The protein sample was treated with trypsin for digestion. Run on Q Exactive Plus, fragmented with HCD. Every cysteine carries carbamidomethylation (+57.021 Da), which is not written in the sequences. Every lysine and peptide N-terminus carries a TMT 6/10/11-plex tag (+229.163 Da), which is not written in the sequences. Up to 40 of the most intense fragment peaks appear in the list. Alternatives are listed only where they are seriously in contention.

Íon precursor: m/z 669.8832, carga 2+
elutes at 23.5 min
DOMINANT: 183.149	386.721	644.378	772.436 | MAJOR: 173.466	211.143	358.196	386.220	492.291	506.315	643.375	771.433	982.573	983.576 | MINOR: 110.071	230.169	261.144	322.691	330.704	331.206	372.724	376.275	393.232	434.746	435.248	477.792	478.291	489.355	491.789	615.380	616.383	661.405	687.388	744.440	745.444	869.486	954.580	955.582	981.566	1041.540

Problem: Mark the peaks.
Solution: {"y2": 261.144, "y3": 358.196, "b1": 393.232, "b2": 506.315, "b3": 643.375, "b4": 771.433, "b4++": 386.220, "b5++": 434.746, "b6": 981.566, "a3": 615.380, "immonium H": 110.071, "intact tag": 230.169}

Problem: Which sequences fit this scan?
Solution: YLHQPLPLE
Confidence: 0.99

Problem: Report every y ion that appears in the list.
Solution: y2 and y3.

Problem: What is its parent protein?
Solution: glutamate-5-semialdehyde dehydrogenase (CTHT_0051500, G0SDE5, Chaetomium thermophilum), residues 439 to 447.